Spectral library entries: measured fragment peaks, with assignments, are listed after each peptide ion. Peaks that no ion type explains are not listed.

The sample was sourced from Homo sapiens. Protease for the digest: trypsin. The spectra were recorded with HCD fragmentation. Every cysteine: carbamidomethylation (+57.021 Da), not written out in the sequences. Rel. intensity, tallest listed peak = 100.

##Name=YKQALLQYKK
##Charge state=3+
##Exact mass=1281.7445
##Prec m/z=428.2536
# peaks
101.071 <10>(immonium Q) 129.102 <100>(y1-H2O) 130.086 <8>(y1-NH3) 136.075 <45>(immonium Y) 147.112 <13>(y1)
157.133 <4>(AL-CO internal) 172.107 <2>(QA-CO internal) 185.127 <2>(AL internal) 200.102 <5>(QA internal) 242.149 <6>(LQ internal)
275.206 <12>(y2) 292.163 <17>(b2) 313.186 <5>(QAL internal) 340.208 <4>(y5++) 396.751 <2>(y6++)
402.210 <4>(b3-H2O) 420.221 <7>(b3) 432.273 <2>(y7++) 438.269 <21>(y3) 441.282 <2>(KQAL internal)
487.788 <17>(y8-NH3++) 491.260 <11>(b4) 496.299 <4>(y8++) 548.320 <10>(y4-H2O) 549.302 <18>(y4-NH3)
560.348 <7>(y9++) 566.328 <19>(y4) 587.314 <2>(b5-NH3) 604.342 <17>(b5) 679.410 <20>(y5)
717.428 <4>(b6) 792.488 <6>(y6) 863.525 <6>(y7) 991.588 <2>(y8)
Conf.: 99%

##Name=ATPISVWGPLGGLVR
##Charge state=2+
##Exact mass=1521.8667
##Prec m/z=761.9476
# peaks
145.097 <5>(a2) 159.091 <3>(immonium W) 173.092 <3>(b2) 175.119 <6>(y1) 183.149 <40>(PI-CO internal)
201.124 <3>(IS internal) 211.144 <24>(PI internal) 252.134 <13>(b3-H2O) 270.145 <6>(b3) 280.165 <13>(PIS-H2O internal)
298.177 <18>(PIS internal) 355.233 <6>(a4) 383.227 <5>(b4) 397.245 <12>(PISV internal) 452.247 <5>(b5-H2O)
501.318 <5>(y5) 551.318 <11>(b6-H2O) 569.333 <5>(b6) 583.322 <5>(PISVW internal) 675.897 <23>(y13++)
711.453 <31>(y7) 737.397 <3>(b7-H2O) 768.472 <77>(y8) 812.428 <3>(b8) 954.552 <100>(y9)
1053.620 <19>(y10) 1122.658 <5>(y11-H2O) 1140.652 <51>(y11) 1350.796 <8>(y13)
Conf.: 90%

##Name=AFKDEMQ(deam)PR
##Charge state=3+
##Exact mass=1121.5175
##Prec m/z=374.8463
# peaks
112.088 <2>(immonium R-NH3) 120.081 <37>(immonium F) 136.590 <4>(y2++) 158.092 <3>(y1-NH3) 175.119 <32>(y1)
191.118 <21>(a2) 219.114 <3>(b2) 227.102 <1>(Q(deam)P internal) 244.129 <4>(KD internal) 245.077 <3>(DE internal)
254.161 <5>(y2-H2O) 255.145 <9>(y2-NH3) 272.172 <100>(y2) 276.170 <5>(FK internal) 383.204 <10>(y3-H2O)
391.198 <2>(FKD internal) 401.215 <7>(y3) 443.709 <2>(y7-H2O++) 452.714 <6>(y7++) 462.231 <3>(b4)
526.250 <3>(y8++) 532.255 <9>(y4) 591.282 <7>(b5) 643.288 <5>(y5-H2O) 661.296 <9>(y5)
722.318 <3>(b6) 758.315 <3>(y6-H2O) 776.323 <24>(y6)
Conf.: 99%